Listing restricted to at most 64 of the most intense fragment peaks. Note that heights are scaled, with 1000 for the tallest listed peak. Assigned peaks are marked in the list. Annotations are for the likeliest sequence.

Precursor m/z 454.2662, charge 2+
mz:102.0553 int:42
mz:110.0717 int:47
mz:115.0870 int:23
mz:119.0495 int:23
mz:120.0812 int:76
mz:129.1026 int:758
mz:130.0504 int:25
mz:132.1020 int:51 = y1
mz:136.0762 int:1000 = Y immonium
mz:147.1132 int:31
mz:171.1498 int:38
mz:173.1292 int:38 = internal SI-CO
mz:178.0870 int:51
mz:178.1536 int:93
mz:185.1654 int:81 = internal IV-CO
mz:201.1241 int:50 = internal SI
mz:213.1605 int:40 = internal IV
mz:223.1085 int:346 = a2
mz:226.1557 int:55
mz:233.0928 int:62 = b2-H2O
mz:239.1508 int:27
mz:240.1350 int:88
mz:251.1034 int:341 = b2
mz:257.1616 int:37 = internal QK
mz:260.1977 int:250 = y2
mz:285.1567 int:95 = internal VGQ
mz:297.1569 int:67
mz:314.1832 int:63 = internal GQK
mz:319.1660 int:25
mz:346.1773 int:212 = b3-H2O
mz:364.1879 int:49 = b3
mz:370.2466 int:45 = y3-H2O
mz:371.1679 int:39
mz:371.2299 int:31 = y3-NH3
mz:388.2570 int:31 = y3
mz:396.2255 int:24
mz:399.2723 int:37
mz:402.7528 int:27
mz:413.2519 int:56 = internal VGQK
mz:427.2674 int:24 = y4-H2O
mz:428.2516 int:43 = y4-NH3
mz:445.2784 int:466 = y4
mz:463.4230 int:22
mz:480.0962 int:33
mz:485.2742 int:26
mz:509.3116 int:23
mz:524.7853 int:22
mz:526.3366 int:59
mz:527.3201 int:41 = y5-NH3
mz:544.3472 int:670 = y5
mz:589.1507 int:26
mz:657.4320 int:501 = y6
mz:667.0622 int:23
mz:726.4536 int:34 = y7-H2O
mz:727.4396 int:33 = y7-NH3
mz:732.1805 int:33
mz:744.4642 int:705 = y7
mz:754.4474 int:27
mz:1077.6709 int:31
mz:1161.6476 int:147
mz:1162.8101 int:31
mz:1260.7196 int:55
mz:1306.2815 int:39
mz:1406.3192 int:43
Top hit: YSIVGQKL (near certain)
Mods: none | Matched intensity: 71% | Neutral mass: 906.518 Da | Stretches of unproven order: none

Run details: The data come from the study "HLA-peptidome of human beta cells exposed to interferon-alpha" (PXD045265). The sample analysed here came from Homo sapiens. The sample: strain: ECN90 beta-cell line; material: pancreatic beta cells; treatment: interferon-alpha; fraction: even HPLC fractions pool. Sample preparation did not include digestion with a protease. Measured on Q Exactive HF.